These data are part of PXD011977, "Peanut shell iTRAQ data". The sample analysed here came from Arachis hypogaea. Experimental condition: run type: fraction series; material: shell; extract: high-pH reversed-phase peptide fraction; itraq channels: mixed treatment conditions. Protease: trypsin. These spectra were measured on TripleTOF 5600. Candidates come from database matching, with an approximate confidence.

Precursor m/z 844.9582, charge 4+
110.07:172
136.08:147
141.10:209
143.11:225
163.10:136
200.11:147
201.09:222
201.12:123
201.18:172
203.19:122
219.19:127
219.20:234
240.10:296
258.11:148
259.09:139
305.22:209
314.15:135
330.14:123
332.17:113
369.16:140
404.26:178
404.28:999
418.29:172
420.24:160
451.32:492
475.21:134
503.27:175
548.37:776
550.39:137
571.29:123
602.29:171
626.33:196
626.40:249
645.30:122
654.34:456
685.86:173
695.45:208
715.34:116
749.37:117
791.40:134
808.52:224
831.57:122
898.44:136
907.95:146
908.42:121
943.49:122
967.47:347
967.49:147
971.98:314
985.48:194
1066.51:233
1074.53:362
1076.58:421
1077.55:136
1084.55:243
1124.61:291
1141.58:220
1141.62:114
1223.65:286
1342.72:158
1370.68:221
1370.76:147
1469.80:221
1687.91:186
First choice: [iTRAQ8plex]-DSFPFSVGLSSDEGPISAGSNNVLFPK[iTRAQ8plex] (probable, 90%)
Modifications: an iTRAQ 8-plex tag on the N-terminus and an iTRAQ 8-plex tag on K27
Formula: C138[13C]14H234N36[15N]2O48
Calculated mass: 3375.7448 Da
Mass error: +17.4 ppm
Share of listed intensity explained: 25%
Explained peaks: internal-AGSN at 330.14 | b1 at 420.24 | y1 at 451.32 | y2 at 548.37 | b3 at 654.34 | y3 at 695.45 | y4 at 808.52 | b6-H2O at 967.49 | b6 at 985.48 | b7 at 1084.55 | b8 at 1141.58 | y14-NH3 at 1687.91